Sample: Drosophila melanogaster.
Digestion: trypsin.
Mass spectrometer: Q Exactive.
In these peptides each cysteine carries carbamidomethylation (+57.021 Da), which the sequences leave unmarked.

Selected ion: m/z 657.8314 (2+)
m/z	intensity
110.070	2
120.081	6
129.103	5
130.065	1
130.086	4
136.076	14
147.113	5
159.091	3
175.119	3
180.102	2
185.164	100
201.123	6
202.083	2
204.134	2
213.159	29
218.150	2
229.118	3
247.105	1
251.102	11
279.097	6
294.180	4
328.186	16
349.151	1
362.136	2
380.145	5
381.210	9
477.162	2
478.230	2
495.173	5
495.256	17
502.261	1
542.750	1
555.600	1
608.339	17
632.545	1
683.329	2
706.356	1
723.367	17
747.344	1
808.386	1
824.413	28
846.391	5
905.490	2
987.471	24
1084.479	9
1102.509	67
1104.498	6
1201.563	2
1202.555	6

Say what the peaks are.
147.113 is y(1) +K, 294.180 is y(2) +F, 381.210 is y(3) +S, 495.256 is y(4) +N, 608.339 is y(5) +I, 723.367 is y(6) +D, 824.413 is y(7) +T, 987.471 is y(8) +Y, 1102.509 is y(9) +D, 1201.563 is y(10) +V, 213.159 is b(2) +LV, 328.186 is b(3) +D, 129.103 is y(1)-H2O, 130.086 is y(1)-NH3, 478.230 is y(4)-NH3, 542.750 is y(9)-H2O^2, 185.164 is a(2), 201.123 is internal DI-CO, 202.083 is internal NS, 229.118 is internal DI, 251.102 is internal DY-CO, 279.097 is internal DY, 349.151 is internal NSF, 362.136 is internal DYT-H2O, 380.145 is internal DYT, 495.173 is internal DYTD, 120.081 is imm F, 136.076 is imm Y

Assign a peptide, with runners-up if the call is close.
LVDYTDINSFK, 99%

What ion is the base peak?
The peak at m/z 185.164 comes from a(2), that is, the first 2 residues (LV), charge 1+, minus CO.

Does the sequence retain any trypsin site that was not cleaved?
The peptide contains none.